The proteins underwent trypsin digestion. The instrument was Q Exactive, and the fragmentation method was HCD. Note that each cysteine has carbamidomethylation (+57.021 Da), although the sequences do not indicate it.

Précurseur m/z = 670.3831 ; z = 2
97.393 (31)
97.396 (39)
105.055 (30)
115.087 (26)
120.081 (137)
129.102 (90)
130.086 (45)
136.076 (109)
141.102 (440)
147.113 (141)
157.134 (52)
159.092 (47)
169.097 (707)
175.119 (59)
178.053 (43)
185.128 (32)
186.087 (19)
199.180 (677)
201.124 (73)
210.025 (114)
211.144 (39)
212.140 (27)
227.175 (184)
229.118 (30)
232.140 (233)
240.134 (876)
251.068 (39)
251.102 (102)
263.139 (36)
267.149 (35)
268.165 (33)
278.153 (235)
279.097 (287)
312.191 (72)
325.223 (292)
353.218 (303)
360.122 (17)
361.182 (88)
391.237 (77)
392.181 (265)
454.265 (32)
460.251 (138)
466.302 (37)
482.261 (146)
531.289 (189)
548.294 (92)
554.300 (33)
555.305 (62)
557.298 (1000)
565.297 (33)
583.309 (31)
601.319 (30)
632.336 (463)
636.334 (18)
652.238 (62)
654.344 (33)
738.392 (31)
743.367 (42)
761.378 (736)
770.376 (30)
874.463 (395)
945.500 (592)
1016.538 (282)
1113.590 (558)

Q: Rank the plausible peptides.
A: {"LIPAAIETAVEGR": "99%"}

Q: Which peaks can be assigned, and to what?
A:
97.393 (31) ?
97.396 (39) ?
105.055 (30) ?
115.087 (26) ?
120.081 (137) ?
129.102 (90) ?
130.086 (45) ?
136.076 (109) ?
141.102 (440) internal-PA-CO
147.113 (141) ?
157.134 (52) internal-AI-CO
159.092 (47) ?
169.097 (707) internal-PA
175.119 (59) y1
178.053 (43) ?
185.128 (32) internal-AI
186.087 (19) ?
199.180 (677) a2
201.124 (73) internal-VE-CO
210.025 (114) ?
211.144 (39) internal-IP
212.140 (27) ?
227.175 (184) b2
229.118 (30) internal-VE
232.140 (233) y2
240.134 (876) internal-PAA
251.068 (39) ?
251.102 (102) ?
263.139 (36) ?
267.149 (35) ?
268.165 (33) ?
278.153 (235) ?
279.097 (287) ?
312.191 (72) ?
325.223 (292) ?
353.218 (303) internal-IPAA
360.122 (17) ?
361.182 (88) y3
391.237 (77) ?
392.181 (265) ?
454.265 (32) ?
460.251 (138) y4
466.302 (37) b5
482.261 (146) internal-PAAIE
531.289 (189) y5
548.294 (92) y11-H2O^2+
554.300 (33) ?
555.305 (62) ?
557.298 (1000) y11^2+
565.297 (33) ?
583.309 (31) internal-PAAIET
601.319 (30) ?
632.336 (463) y6
636.334 (18) ?
652.238 (62) ?
654.344 (33) ?
738.392 (31) ?
743.367 (42) y7-H2O
761.378 (736) y7
770.376 (30) ?
874.463 (395) y8
945.500 (592) y9
1016.538 (282) y10
1113.590 (558) y11

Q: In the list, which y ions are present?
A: y1, y2, y3, y4, y5, y6, y7, y8, y9, y10 and y11.

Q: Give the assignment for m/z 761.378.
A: Ion: y7. m/z: 761.378. Corresponds to the last 7 residues (ETAVEGR), charge 1+.

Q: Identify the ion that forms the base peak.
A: The signal at m/z 557.298 corresponds to y11^2+, namely the last 11 residues (PAAIETAVEGR), charge 2+.